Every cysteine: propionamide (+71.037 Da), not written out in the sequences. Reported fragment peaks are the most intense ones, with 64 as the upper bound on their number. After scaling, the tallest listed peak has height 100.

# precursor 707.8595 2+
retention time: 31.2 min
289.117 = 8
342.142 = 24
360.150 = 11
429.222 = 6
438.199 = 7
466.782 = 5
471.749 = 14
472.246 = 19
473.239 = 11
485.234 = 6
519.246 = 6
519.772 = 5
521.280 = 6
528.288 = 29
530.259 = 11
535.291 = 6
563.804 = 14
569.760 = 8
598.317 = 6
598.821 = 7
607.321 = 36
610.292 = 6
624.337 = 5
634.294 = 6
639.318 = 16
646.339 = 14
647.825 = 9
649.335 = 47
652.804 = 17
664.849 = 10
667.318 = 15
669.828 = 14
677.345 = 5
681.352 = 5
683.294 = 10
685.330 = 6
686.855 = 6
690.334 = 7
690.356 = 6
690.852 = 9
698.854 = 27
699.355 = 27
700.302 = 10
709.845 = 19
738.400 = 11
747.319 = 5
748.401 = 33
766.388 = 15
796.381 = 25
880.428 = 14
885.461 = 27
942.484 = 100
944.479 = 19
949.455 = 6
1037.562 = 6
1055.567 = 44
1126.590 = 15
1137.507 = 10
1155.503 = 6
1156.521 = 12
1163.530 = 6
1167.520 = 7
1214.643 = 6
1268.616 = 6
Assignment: SNSALGHVNCTIK (prob. 99%)
Modifications: only the fixed ones; Theoretical neutral mass: 1413.7034 Da; Mass error: +0.7 ppm; Share of listed intensity explained: 66%; Bonds covered: 10 of 12; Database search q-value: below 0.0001; Protein match: Reticulon-4 (RTN4, Q9NQC3); Species: Homo sapiens; Specificity: one end was not made by the enzyme
Ions assigned:
535.291 → y4
649.335 → y5
748.401 → y6
885.461 → y7
942.484 → y8
471.749 → y8²⁺
1055.567 → y9
528.288 → y9²⁺
1126.590 → y10
563.804 → y10²⁺
607.321 → y11²⁺
289.117 → b3
360.150 → b4
473.239 → b5
530.259 → b6
667.318 → b7
766.388 → b8
880.428 → b9
1155.503 → b11
1268.616 → b12
1037.562 → y9-H2O
519.772 → y9-NH3²⁺
598.317 → y11-H2O²⁺
342.142 → b4-H2O
1137.507 → b11-H2O
569.760 → b11-NH3²⁺
639.318 → a7
698.854 → precursor-H2O²⁺
699.355 → precursor-NH3²⁺
598.821 → y11-H2O²⁺ M+1

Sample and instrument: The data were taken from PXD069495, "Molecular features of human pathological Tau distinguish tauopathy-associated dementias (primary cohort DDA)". The sample was sourced from Homo sapiens. Recorded for this sample: material: cerebral cortex; clinical group: chronic traumatic encephalopathy; extract: sarkosyl-insoluble fraction. Proteins were cut into peptides with trypsin. What were the spectra measured on? timsTOF Pro.